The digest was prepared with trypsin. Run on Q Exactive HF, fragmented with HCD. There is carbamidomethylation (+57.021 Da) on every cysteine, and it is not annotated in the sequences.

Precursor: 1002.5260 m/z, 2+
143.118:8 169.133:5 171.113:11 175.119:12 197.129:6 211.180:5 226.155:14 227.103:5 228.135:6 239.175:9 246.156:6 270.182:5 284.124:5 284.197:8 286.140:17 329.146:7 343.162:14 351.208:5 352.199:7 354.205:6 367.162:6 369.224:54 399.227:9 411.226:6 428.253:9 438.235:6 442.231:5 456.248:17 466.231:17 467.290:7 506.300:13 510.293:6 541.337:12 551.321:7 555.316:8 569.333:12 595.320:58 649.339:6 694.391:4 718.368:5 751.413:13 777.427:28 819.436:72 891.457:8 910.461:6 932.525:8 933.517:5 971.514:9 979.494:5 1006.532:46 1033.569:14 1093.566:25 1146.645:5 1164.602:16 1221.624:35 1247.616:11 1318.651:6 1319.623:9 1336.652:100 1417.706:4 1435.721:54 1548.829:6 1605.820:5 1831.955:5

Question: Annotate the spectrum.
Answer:
* 175.12 = y1 +R
* 369.22 = y3 +PP
* 595.32 = y5 +PE
* 694.39 = y6 +V
* 751.41 = y7 +G
* 1006.53 = y10 +PSA
* 1093.57 = y11 +S
* 1164.60 = y12 +A
* 1221.62 = y13 +G
* 1336.65 = y14 +N[+0.9840]
* 1435.72 = y15 +V
* 718.37 = y15(2+)
* 1605.82 = y17 +GL
* 171.11 = b2 +GL
* 284.20 = b3 +L
* 399.23 = b4 +D
* 456.25 = b5 +G
* 569.33 = b6 +L
* 352.20 = y3-NH3
* 1318.65 = y14-H2O
* 1319.62 = y14-NH3
* 1417.71 = y15-H2O
* 438.24 = b5-H2O
* 551.32 = b6-H2O
* 143.12 = a2
* 428.25 = a5
* 541.34 = a6
* 169.13 = int VP-CO
* 197.13 = int VP
* 227.10 = int PE
* 228.14 = int AGV
* 270.18 = int GLV
* 286.14 = int LDG
* 343.16 = int VN[+0.9840]GA

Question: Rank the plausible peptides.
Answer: {"GLLDGLVN[+0.9840]GASPSAGVPEPPR": "near certain"}

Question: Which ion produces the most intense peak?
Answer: The ion y14 accounts for m/z 1336.652: the last 14 residues (NGASPSAGVPEPPR), charge 1+.

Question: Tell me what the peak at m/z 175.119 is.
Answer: The signal at m/z 175.119 is annotated y1: the last residue (R), charge 1+.

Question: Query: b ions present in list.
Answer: b2, b3, b4, b5 and b6.

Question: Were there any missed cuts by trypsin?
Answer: None.